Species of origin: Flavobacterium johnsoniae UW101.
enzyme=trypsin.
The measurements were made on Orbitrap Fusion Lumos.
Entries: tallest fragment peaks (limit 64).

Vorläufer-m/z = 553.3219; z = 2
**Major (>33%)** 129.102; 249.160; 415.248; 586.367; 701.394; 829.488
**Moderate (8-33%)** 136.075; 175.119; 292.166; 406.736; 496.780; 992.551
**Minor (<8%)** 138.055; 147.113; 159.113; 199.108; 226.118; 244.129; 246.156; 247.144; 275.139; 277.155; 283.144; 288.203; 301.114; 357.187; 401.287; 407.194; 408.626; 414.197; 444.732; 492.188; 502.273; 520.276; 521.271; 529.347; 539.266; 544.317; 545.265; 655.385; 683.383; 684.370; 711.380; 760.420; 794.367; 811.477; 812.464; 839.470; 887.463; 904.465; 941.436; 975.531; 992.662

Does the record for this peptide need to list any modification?
Yes, it bears deamidation on N4.

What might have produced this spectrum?
IYKN(+0.98)GQLLR - near certain

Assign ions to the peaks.
m/z 175.119: y1
m/z 288.203: y2
m/z 401.287: y3
m/z 529.347: y4
m/z 586.367: y5
m/z 701.394: y6
m/z 829.488: y7
m/z 415.248: y7 2+
m/z 992.551: y8
m/z 496.780: y8 2+
m/z 277.155: b2
m/z 520.276: b4
m/z 684.370: y6-NH3
m/z 812.464: y7-NH3
m/z 406.736: y7-NH3 2+
m/z 975.531: y8-NH3
m/z 249.160: a2
m/z 544.317: p-H2O 2+
m/z 244.129: int. KN(+0.98)
m/z 292.166: int. YK
m/z 301.114: int. N(+0.98)GQ
m/z 407.194: int. YKN(+0.98)
m/z 414.197: int. N(+0.98)GQL
m/z 136.075: immonium Y

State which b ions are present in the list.
b2 and b4.

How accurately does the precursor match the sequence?
Calc. m/z 553.3218, error +0.1 ppm.

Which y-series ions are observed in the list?
y1, y2, y3, y4, y5, y6, y7 and y8.

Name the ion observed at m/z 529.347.
Assignment for m/z 529.347: y4, i.e. the last 4 residues (QLLR), charge 1+.